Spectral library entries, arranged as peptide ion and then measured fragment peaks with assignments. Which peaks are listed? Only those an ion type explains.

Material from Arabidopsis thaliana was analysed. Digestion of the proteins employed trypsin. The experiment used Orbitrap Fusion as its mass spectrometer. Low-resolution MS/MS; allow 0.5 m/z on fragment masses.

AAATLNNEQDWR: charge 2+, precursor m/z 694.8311
  143.09:62 = b2
  175.17:23 = y1
  214.13:15 = b3
  297.17:33 = b4-H2O
  315.25:25 = b4
  361.25:84 = y2
  428.17:15 = b5
  476.28:26 = y3
  604.34:19 = y4
  733.36:26 = y5
  847.35:53 = y6
  961.46:100 = y7
  962.34:58 = y7+i
  1074.49:69 = y8
  1075.62:19 = y8+i
  1158.52:14 = y9-NH3
  1175.60:28 = y9
  1176.57:24 = y9+i
  1246.67:14 = y10
ID confidence: very high, 99%

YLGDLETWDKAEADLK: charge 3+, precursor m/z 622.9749
  129.07:27 = y1-H2O
  136.07:100 = Imm-Y
  147.18:14 = y1
  159.19:10 = Imm-W
  242.22:7 = y2-H2O
  243.19:8 = y2-NH3
  249.13:55 = a2
  260.21:33 = y2
  277.18:11 = b2
  446.35:5 = y4
  575.36:5 = y5
  588.98:9 = y10^2
  644.30:5 = y11-H2O^2
  646.39:6 = y6
  653.46:7 = y11^2
  710.12:13 = y12^2
  774.51:11 = y7
  796.15:34 = y14^2
  852.77:10 = y15^2
  889.49:11 = y8
  1075.61:11 = y9
  1076.63:7 = y9+i
  1176.63:10 = y10
  1177.65:7 = y10+i
ID confidence: very high, 99%

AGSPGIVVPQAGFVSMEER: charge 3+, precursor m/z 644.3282
  120.24:28 = Imm-F
  129.09:23 = b2
  175.08:34 = y1
  198.20:13 = b3-H2O
  216.15:23 = b3
  433.31:13 = y3
  483.31:15 = b6
  489.35:22 = b11^2
  564.22:37 = y4
  582.33:22 = b7
  625.87:32 = y11^2
  651.32:100 = y5
  652.28:35 = y5+i
  663.38:12 = b8-H2O
  681.32:17 = b8
  750.36:65 = y6
  751.38:25 = y6+i
  858.63:42 = y16^2
  897.44:14 = y7
  954.46:49 = y8
  955.50:30 = y8+i
  1025.47:60 = y9
  1026.53:30 = y9+i
  1153.50:13 = y10
  1250.66:17 = y11
ID confidence: very high, 99%

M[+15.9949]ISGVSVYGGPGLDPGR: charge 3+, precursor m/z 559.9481
  136.11:63 = Imm-Y
  175.16:16 = y1
  233.25:19 = a2
  261.18:10 = b2
  329.18:100 = y3
  356.29:38 = y7^2
  444.18:10 = y4
  557.33:9 = y5
  573.25:17 = b6-H2O
  614.44:30 = y6
  615.40:7 = y6+i
  690.46:8 = b7
  711.40:39 = y7
  712.39:10 = y7+i
  768.47:11 = y8
  825.47:29 = y9
  826.45:9 = y9+i
  853.47:9 = b8
ID confidence: very high, 99%